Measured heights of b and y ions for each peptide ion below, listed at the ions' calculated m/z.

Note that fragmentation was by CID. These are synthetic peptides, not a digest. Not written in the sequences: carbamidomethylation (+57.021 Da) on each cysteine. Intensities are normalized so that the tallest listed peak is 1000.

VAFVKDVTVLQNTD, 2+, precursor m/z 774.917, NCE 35
318.18 (10) b3+, 349.14 (70) y3+, 417.25 (30) b4+, 477.19 (140) y4+, 536.82 (10) b10++, 545.34 (20) b5+, 590.28 (610) y5+, 600.85 (30) b11++, 616.33 (10) y11++, 657.87 (50) b12++,
660.37 (30) b6+, 689.35 (120) y6+, 708.40 (210) b13++, 725.38 (10) y13++, 759.44 (190) b7+, 790.39 (100) y7+, 860.49 (120) b8+, 889.46 (10) y8+, 959.56 (1000) b9+, 1004.49 (30) y9+,
1072.64 (330) b10+, 1132.58 (40) y10+, 1200.70 (160) b11+, 1231.65 (20) y11+, 1314.74 (20) b12+

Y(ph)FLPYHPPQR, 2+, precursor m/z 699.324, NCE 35
303.18 (20) y2+, 317.67 (80) y5++, 391.11 (320) b2+, 399.21 (60) y6++, 400.23 (70) y3+, 447.73 (400) y7++, 497.28 (970) y4+, 504.19 (350) b3+, 548.24 (20) b8++, 577.81 (50) y9++,
601.24 (90) b4+, 612.27 (90) b9++, 634.34 (220) y5+, 764.31 (50) b5+, 797.41 (50) y6+, 894.46 (1000) y7+, 901.36 (600) b6+, 998.42 (40) b7+, 1007.54 (20) y8+, 1095.47 (10) b8+,
1154.61 (20) y9+, 1223.53 (70) b9+

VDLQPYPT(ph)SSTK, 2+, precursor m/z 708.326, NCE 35
215.10 (10) b2+, 328.19 (120) b3+, 335.19 (20) y3+, 422.22 (20) y4+, 432.18 (20) y7++, 456.25 (270) b4+, 480.71 (20) y8++, 544.74 (40) y9++, 553.30 (20) b5+, 601.28 (130) y10++,
603.24 (50) y5+, 658.79 (480) y11++, 700.29 (110) y6+, 716.36 (80) b6+, 863.35 (50) y7+, 960.41 (1000) y8+, 1088.47 (20) y9+, 1201.55 (30) y10+, 1269.54 (10) b11+

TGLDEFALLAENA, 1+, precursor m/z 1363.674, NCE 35
516.23 (30) b5+, 517.26 (20) y5+, 630.35 (70) y6+, 663.30 (20) b6+, 701.38 (70) y7+, 734.34 (120) b7+, 847.42 (450) b8+, 848.45 (60) y8+, 960.50 (710) b9+, 977.49 (30) y9+,
1031.54 (830) b10+, 1092.52 (20) y10+, 1160.58 (1000) b11+, 1274.63 (630) b12+

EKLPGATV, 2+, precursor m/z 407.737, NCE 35
118.09 (50) y1+, 219.13 (320) y2+, 290.17 (20) y3+, 347.19 (40) y4+, 349.20 (30) b7++, 371.23 (40) b3+, 444.25 (1000) y5+, 468.28 (50) b4+, 557.33 (90) y6+, 596.34 (20) b6+,
697.39 (60) b7+

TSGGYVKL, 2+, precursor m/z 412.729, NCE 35
132.10 (70) y1+, 189.09 (320) b2+, 246.11 (10) b3+, 260.20 (140) y2+, 261.67 (20) y4++, 303.13 (20) b4+, 347.18 (130) b7++, 359.27 (90) y3+, 362.21 (30) y7++, 466.19 (40) b5+,
522.33 (40) y4+, 565.26 (130) b6+, 579.35 (70) y5+, 636.37 (1000) y6+, 693.36 (230) b7+, 723.40 (90) y7+

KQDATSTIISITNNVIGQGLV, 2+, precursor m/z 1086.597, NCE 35
473.27 (40) y5+, 523.28 (20) b10++, 544.27 (30) b5+, 586.36 (210) y6+, 685.42 (40) y7+, 732.35 (50) b7+, 799.47 (120) y8+, 845.44 (510) b8+, 850.46 (50) b16++, 878.98 (90) b17++,
913.51 (130) y9+, 943.00 (50) b18++, 958.52 (1000) b9+, 971.52 (220) b19++, 1014.56 (700) y10+, 1028.06 (370) b20++, 1045.55 (140) b10+, 1127.64 (70) y11+, 1158.64 (690) b11+, 1214.67 (550) y12+,
1259.68 (270) b12+, 1327.76 (290) y13+, 1373.73 (130) b13+, 1440.84 (20) y14+, 1487.77 (40) b14+, 1541.89 (30) y15+, 1586.84 (240) b15+, 1628.92 (50) y16+, 1699.92 (430) b16+, 1801.01 (20) y18+

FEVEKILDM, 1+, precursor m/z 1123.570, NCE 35
376.19 (130) b3+, 505.23 (130) b4+, 619.35 (120) y5+, 633.32 (160) b5+, 746.41 (910) b6+, 748.39 (170) y6+, 847.46 (70) y7+, 859.49 (750) b7+, 974.52 (1000) b8+

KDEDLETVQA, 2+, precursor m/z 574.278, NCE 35
218.11 (238) y2+, 244.13 (62) b2+, 301.15 (25) b5++, 317.18 (62) y3+, 365.67 (25) b6++, 373.17 (62) b3+, 416.19 (62) b7++, 418.23 (213) y4+, 465.72 (300) b8++, 488.20 (162) b4+,
529.75 (837) b9++, 547.27 (462) y5+, 601.28 (325) b5+, 660.36 (175) y6+, 730.33 (837) b6+, 775.38 (112) y7+, 831.37 (312) b7+, 904.43 (25) y8+, 930.44 (1000) b8+, 1019.45 (50) y9+,
1058.50 (12) b9+

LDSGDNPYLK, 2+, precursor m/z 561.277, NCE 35
229.12 (323) b2+, 260.20 (74) y2+, 316.15 (59) b3+, 373.17 (15) b4+, 423.26 (29) y3+, 447.22 (162) y8++, 488.20 (118) b5+, 504.74 (103) y9++, 520.31 (279) y4+, 602.24 (74) b6+,
634.36 (221) y5+, 749.38 (132) y6+, 806.40 (206) y7+, 862.36 (44) b8+, 893.44 (1000) y8+, 975.44 (147) b9+, 1008.46 (118) y9+

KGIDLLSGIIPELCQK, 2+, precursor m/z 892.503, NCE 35
299.21 (20) b3+, 414.23 (70) b4+, 435.20 (60) y3+, 500.78 (10) y8++, 527.32 (60) b5+, 548.29 (140) y4+, 640.40 (150) b6+, 677.33 (30) y5+, 727.43 (120) b7+, 774.38 (1000) y6+,
784.46 (60) b8+, 819.45 (10) b15++, 828.46 (20) y15++, 887.47 (20) y7+, 897.54 (120) b9+, 1000.55 (60) y8+, 1010.62 (860) b10+, 1057.57 (250) y9+, 1107.68 (20) b11+, 1144.60 (370) y10+,
1236.72 (140) b12+, 1257.69 (160) y11+, 1349.80 (100) b13+, 1370.77 (160) y12+, 1485.80 (40) y13+, 1509.83 (50) b14+, 1637.89 (20) b15+, 1655.90 (20) y15+

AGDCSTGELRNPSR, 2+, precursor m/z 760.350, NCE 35
359.20 (60) y3+, 404.12 (20) b4+, 473.25 (70) y4+, 558.79 (40) y10++, 629.78 (90) b12++, 638.81 (1000) y11++, 696.32 (100) y12++, 742.43 (240) y6+, 891.35 (10) b9+, 1047.45 (40) b10+,
1161.50 (50) b11+, 1345.58 (30) b13+, 1391.63 (30) y12+

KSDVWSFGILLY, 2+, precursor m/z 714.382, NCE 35
295.17 (100) y2+, 408.25 (60) y3+, 430.23 (110) b4+, 510.76 (40) b9++, 567.30 (410) b10++, 578.35 (20) y5+, 616.31 (120) b5+, 623.85 (1000) b11++, 703.34 (40) b6+, 725.42 (20) y6+,
812.46 (60) y7+, 850.41 (70) b7+, 907.43 (20) b8+, 998.53 (70) y8+, 1020.51 (170) b9+, 1133.60 (330) b10+, 1246.68 (80) b11+, 1299.66 (20) y11+

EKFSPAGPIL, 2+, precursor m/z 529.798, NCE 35
245.19 (20) y2+, 258.14 (20) b2+, 342.24 (140) y3+, 399.26 (640) y4+, 405.21 (50) b3+, 407.71 (80) b8++, 464.25 (220) b9++, 465.28 (80) y9++, 470.30 (60) y5+, 492.25 (270) b4+,
567.35 (1000) y6+, 654.38 (130) y7+, 660.34 (70) b6+, 717.36 (60) b7+, 801.45 (500) y8+, 927.49 (130) b9+